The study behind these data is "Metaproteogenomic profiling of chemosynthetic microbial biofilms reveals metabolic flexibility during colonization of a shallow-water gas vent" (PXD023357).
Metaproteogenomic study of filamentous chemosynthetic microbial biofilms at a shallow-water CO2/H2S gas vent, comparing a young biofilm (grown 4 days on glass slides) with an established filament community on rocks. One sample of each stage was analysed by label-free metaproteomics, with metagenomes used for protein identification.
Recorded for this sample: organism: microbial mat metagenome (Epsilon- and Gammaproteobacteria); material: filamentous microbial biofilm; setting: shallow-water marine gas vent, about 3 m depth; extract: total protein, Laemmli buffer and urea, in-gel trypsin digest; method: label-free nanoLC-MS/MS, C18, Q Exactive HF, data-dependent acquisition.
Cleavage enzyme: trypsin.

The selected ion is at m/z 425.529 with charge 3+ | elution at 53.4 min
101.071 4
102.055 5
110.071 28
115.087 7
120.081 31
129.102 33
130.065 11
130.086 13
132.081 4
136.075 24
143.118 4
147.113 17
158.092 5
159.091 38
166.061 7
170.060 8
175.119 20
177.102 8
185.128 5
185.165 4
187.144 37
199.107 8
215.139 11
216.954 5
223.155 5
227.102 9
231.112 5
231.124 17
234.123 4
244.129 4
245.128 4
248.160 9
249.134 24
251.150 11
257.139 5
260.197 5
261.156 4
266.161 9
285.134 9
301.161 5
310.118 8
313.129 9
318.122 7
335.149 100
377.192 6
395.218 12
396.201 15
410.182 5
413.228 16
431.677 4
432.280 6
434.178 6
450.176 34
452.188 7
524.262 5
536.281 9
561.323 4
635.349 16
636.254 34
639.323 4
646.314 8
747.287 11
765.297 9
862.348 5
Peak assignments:
- 175.119: y1
- 335.149: y2
- 450.176: y3
- 636.254: y4
- 765.297: y5
- 862.348: y6
- 431.677: y6²⁺
- 266.161: b2
- 413.228: b3
- 639.323: b5
- 158.092: y1-NH3
- 318.122: y2-NH3
- 310.118: y4-NH3²⁺
- 747.287: y5-H2O
- 249.134: b2-NH3
- 395.218: b3-H2O
- 396.201: b3-NH3
- 199.107: internal-PE-CO
- 227.102: internal-PE
- 245.128: internal-FP
- 257.139: internal-HF-CO
- 285.134: internal-HF
- 102.055: imm. E
- 110.071: imm. H
- 120.081: imm. F
- 159.091: imm. W
Putative peptide: KHFPEWDC[Carbamidomethyl]R, high
Molecular formula: C57H79N17O15S
Theoretical neutral mass: 1273.5662 Da
Intensity explained: 56%
Order not shown by the fragments: K1-H2